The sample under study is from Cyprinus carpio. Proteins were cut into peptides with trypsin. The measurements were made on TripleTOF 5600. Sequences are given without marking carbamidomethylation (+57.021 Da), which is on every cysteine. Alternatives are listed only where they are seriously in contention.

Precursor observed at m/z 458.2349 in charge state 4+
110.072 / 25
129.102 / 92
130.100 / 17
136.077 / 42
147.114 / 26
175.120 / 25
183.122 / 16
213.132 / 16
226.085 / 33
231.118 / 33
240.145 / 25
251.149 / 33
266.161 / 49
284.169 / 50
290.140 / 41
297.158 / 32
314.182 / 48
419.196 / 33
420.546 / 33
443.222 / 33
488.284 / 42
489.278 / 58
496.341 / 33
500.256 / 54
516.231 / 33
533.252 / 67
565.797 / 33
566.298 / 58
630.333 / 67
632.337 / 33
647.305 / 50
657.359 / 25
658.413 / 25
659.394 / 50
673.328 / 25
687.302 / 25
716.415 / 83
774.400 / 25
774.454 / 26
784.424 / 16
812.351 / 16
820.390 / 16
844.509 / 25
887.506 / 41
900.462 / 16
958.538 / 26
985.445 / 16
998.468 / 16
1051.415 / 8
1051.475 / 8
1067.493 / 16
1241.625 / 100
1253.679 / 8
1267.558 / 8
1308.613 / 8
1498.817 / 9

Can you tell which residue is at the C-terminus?
The residue is lysine (K).

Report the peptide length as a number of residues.
The peptide is 16 residues long.

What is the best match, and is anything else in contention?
{"KANEGADWNKGYVLHK": "99%"}

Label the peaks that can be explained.
147.114: y1 | 284.169: y2 | 659.394: y5 | 716.415: y6 | 844.509: y7 | 958.538: y8 | 630.333: y10(2+) | 314.182: b3 | 443.222: b4 | 500.256: b5 | 129.102: y1-H2O | 266.161: y2-H2O | 1241.625: y10-H2O | 297.158: b3-NH3 | 110.072: H immonium | 136.077: Y immonium

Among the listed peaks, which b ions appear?
b3, b4 and b5.